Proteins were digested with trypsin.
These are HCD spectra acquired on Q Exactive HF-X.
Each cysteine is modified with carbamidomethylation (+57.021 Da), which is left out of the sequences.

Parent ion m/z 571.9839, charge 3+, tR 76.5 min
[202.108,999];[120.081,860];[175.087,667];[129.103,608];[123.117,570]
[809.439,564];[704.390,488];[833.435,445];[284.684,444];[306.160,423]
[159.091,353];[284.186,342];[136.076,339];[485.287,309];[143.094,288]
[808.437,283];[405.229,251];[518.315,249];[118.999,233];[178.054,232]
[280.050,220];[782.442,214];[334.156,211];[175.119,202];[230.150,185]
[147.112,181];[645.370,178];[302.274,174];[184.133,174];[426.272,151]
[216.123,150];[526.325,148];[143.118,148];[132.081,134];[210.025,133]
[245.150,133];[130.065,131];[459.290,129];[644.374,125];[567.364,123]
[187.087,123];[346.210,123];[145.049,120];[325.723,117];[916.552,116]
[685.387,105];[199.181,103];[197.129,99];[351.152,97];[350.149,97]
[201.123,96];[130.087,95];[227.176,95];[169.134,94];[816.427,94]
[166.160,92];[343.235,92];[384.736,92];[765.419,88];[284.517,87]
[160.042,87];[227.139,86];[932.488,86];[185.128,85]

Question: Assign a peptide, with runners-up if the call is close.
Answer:
#1 TKLPVDQVEWLVMR (99%)

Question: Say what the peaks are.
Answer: 159.091 is Imm-W, 175.119 is y(1), 230.150 is b(2), 306.160 is y(2), 343.235 is b(3), 405.229 is y(3), 518.315 is y(4), 704.390 is y(5), 765.419 is b(7)-17, 782.442 is b(7), 833.435 is y(6)
Looks chimeric with: FWYWLQAK/2 at m/z 571.29, with 147.112 is y(1), 334.156 is b(2), 346.210 is y(3), 459.290 is y(4), 645.370 is y(5), 808.437 is y(6)